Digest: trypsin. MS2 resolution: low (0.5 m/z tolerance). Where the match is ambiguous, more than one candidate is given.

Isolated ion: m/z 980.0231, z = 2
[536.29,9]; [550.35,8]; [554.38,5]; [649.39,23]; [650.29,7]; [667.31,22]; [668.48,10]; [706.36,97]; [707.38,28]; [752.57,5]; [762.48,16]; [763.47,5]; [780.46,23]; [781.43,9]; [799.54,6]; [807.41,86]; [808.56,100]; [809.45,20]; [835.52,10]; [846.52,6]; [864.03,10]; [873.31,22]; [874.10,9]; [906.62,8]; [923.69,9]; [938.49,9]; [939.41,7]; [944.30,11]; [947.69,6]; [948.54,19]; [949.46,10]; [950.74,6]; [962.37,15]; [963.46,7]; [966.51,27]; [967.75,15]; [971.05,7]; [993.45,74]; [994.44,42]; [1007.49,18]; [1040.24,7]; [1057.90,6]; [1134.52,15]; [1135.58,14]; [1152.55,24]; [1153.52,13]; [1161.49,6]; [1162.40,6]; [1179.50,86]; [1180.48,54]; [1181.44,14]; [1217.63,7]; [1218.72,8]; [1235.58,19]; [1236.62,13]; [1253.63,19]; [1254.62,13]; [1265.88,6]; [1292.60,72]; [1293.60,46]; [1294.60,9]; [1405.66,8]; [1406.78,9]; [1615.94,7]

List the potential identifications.
ITEPLILWWTPFTGER
Estimated confidence: 99%

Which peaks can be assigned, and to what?
y13++ (808.56) | y6 (706.36) | y9 (1179.50) | y7 (807.41) | y8 (993.45) | y10 (1292.60) | y9 isotope (1180.48) | y10 isotope (1293.60) | y8 isotope (994.44) | y6 isotope (707.38) | b8 (966.51) | b9 (1152.55) | b7 (780.46) | b6-H2O (649.39) | b6 (667.31) | b10 (1253.63) | b10-H2O (1235.58) | b8-H2O (948.54) | b7-H2O (762.48) | b9-H2O (1134.52) | b10-H2O isotope (1236.62) | b10 isotope (1254.62) | b9 isotope (1153.52) | y14-H2O++ (864.03) | b8-H2O isotope (949.46) | b6 isotope (668.48) | b7 isotope (781.43) | y15++ (923.69) | a8 (938.49) | b5-H2O (536.29) | y11 (1405.66) | parent-H2O++ (971.05) | y13 (1615.94) | y13-H2O++ (799.54) | y9-NH3 (1162.40) | y9-H2O (1161.49) | b5 (554.38) | a7 (752.57) | b7-H2O isotope (763.47)

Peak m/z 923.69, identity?
The peak at m/z 923.69 is the ion y15++, which here means the last 15 residues (TEPLILWWTPFTGER), charge 2+.

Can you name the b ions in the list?
b5, b6, b7, b8, b9 and b10.

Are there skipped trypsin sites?
It has none.